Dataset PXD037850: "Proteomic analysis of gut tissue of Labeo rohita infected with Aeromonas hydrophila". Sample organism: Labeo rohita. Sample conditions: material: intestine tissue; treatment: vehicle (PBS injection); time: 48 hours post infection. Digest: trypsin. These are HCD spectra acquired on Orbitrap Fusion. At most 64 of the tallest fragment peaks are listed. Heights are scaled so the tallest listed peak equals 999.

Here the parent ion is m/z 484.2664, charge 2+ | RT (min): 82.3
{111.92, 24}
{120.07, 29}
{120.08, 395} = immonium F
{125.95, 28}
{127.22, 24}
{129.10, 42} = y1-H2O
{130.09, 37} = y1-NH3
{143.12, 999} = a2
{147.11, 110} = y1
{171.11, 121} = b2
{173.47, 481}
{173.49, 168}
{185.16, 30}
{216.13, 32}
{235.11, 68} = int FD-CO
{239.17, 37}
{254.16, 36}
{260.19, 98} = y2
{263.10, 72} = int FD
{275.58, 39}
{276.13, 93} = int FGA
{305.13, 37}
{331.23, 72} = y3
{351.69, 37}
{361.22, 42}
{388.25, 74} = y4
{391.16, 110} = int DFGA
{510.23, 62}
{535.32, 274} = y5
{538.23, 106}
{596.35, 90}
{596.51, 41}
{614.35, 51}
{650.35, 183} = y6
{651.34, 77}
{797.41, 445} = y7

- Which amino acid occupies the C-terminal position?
  Lysine, i.e. K.

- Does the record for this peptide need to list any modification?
  No reportable modification.

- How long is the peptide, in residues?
  A total of 9 residues.

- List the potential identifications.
  GIFDFGAIK
Confidence: confident

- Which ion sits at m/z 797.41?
  The m/z 797.41 peak is y7, meaning the last 7 residues (FDFGAIK), charge 1+.